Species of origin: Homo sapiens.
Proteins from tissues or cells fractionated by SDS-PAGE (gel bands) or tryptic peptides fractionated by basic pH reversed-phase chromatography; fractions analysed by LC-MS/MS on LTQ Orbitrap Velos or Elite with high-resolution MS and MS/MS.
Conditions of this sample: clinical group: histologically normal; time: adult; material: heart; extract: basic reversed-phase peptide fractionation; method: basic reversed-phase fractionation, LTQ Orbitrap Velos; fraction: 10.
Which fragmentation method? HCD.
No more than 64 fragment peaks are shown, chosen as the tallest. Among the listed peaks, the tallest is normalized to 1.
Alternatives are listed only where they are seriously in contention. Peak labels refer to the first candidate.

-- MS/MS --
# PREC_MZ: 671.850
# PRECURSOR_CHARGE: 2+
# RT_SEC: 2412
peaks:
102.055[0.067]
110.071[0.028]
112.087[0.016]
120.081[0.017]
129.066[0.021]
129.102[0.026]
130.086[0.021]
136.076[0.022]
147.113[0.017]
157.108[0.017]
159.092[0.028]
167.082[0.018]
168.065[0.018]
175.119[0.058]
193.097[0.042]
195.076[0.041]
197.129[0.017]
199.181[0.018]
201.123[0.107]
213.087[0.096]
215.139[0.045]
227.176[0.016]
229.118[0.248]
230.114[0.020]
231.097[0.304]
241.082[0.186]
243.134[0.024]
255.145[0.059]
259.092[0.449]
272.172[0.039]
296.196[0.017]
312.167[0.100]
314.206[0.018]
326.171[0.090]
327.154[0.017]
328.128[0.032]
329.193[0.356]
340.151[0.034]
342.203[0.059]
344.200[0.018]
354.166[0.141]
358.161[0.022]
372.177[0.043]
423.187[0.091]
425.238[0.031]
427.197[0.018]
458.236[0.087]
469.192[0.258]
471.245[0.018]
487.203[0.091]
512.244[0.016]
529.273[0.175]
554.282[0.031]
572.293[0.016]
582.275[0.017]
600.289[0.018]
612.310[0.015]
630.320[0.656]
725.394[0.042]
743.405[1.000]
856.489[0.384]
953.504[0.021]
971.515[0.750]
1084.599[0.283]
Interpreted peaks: 175.119: y(1) +R; 272.172: y(2) +P; 329.193: y(3) +G; 458.236: y(4) +E; 529.273: y(5) +A; 630.320: y(6) +T; 743.405: y(7) +L; 856.489: y(8) +I; 971.515: y(9) +D; 1084.599: y(10) +I; 259.092: b(2) +EE; 372.177: b(3) +I; 487.203: b(4) +D; 600.289: b(5) +I; 157.108: y(1)-18; 255.145: y(2)-17; 312.167: y(3)-17; 512.244: y(5)-17; 612.310: y(6)-18; 725.394: y(7)-18; 953.504: y(9)-18; 241.082: b(2)-18; 354.166: b(3)-18; 469.192: b(4)-18; 582.275: b(5)-18; 102.055: a(1); 231.097: a(2); 572.293: a(5); 197.129: internal LT-18; 199.181: internal IL-28; 201.123: internal ID-28; 215.139: internal LT; 227.176: internal IL; 229.118: internal ID; 243.134: internal EI; 340.151: internal EID-18; 342.203: internal IDI; 358.161: internal EID; 471.245: internal EIDI; 112.087: imm(R-17)
Sequences that fit:
- EEIDILTAEGPR (prob. 99%)
PTMs: none | Formula: C57H95N15O22 | Monoisotopic mass: 1341.6776 Da | Protein match: Titin (TTN, Q8WZ42) | Residues: 4166-4177 | Taxon: Homo sapiens | Observed mass: 1341.685 Da